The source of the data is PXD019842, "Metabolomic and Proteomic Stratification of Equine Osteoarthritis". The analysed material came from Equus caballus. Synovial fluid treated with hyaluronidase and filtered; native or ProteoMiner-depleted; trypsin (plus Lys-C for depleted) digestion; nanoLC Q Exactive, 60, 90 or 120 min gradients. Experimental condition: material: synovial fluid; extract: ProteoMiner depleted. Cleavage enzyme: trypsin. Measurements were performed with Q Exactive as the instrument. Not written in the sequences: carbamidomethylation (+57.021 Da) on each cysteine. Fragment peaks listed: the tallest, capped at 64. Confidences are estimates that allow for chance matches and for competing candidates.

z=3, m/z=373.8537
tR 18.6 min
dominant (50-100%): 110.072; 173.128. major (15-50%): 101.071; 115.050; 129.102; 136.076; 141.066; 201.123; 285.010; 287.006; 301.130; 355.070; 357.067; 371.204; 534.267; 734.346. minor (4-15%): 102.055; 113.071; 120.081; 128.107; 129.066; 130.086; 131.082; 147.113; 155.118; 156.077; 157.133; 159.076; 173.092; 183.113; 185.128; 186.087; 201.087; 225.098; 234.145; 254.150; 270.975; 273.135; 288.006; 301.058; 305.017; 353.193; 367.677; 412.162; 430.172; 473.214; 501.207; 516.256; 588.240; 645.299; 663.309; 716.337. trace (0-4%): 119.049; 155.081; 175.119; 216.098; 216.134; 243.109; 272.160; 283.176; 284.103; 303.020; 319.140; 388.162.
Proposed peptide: GGASLAEYHSK
Posterior probability: 0.99
Chemical formula: C48H74N14O17
Calculated mass: 1118.5356 Da
Precursor error: +3.2 ppm
Intensity explained: 42%
Bonds covered: 8 of 10
From protein: Apolipoprotein A-I (APOA1, A0A9L0RR06)
Residues: 193-203
Organism: Equus caballus
Observed mass: 1118.539 Da
Annotated peaks: [(102.055, "Imm-E"), (110.072, "Imm-H"), (115.050, "b2"), (129.102, "y1-H2O"), (130.086, "y1-NH3"), (136.076, "Imm-Y"), (147.113, "y1"), (186.087, "b3"), (216.098, "internal GAS"), (216.134, "y2-H2O"), (234.145, "y2"), (254.150, "internal ASL-H2O"), (272.160, "internal ASL"), (353.193, "y3-H2O"), (367.677, "y6++"), (371.204, "y3"), (388.162, "internal YHS"), (412.162, "internal EYH-H2O"), (430.172, "internal EYH"), (501.207, "internal AEYH"), (516.256, "y4-H2O"), (534.267, "y4"), (645.299, "y5-H2O"), (663.309, "y5"), (716.337, "y6-H2O"), (734.346, "y6")]